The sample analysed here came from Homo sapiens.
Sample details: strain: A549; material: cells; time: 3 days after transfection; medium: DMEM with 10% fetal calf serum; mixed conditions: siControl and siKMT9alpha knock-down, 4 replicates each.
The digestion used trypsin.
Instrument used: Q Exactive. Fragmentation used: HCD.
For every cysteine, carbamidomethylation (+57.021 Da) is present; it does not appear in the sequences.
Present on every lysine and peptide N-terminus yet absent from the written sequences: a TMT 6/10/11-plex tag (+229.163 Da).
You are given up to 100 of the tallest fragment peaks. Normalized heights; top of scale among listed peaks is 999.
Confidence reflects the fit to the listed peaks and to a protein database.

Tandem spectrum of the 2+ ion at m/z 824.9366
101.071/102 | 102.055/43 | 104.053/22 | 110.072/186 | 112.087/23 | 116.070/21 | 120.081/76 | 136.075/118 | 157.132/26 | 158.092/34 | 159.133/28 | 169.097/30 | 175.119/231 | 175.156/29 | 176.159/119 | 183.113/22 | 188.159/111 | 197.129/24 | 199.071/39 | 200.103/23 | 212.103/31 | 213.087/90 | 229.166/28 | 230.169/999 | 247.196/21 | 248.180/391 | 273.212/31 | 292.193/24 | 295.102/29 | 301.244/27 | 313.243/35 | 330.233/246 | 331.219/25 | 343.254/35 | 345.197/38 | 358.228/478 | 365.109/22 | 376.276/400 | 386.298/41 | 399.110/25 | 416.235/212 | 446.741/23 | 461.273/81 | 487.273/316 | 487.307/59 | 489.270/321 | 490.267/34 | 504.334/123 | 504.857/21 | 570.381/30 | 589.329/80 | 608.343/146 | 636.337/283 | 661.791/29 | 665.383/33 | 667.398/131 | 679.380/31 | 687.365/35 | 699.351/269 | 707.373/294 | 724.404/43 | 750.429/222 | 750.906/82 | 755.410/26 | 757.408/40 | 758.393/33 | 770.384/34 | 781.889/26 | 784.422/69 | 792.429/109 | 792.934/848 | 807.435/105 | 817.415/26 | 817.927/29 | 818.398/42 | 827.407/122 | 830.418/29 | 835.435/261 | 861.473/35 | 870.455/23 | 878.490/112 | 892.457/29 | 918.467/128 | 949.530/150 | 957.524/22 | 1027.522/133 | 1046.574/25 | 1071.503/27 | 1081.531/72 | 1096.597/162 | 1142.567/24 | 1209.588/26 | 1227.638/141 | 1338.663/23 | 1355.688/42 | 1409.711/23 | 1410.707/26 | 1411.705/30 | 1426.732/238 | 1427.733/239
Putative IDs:
1. QMFAQM(ox)YQK 0.99
Modifications: oxidation on M6
Calculated monoisotopic mass: 1647.8519 Da
Matched intensity: 55%
Bond coverage: 8 of 8
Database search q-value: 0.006
Source protein: Annexin A7 (ANXA7, P20073)
Location: 456-464
Species: Homo sapiens
Precursor neutral mass: 1647.859 Da
Stretches of unproven order: none
Assigned peaks: 376.276: y1, 504.334: y2, 667.398: y3, 358.228: b1, 489.270: b2, 636.337: b3, 707.373: b4, 835.435: b5, 487.307: y2-NH3, 878.490: y5-CH4SO, 949.530: y6-CH4SO, 1096.597: y7-CH4SO, 1227.638: y8-CH4SO, 817.415: b5-H2O, 918.467: b6-CH4SO, 1081.531: b7-CH4SO, 1209.588: b8-CH4SO, 330.233: a1, 461.273: a2, 608.343: a3, 679.380: a4, 807.435: a5, 792.934: precursor-CH4SO++, 101.071: immonium Q, 104.053: immonium M, 120.081: immonium F, 136.075: immonium Y, 230.169: tag ion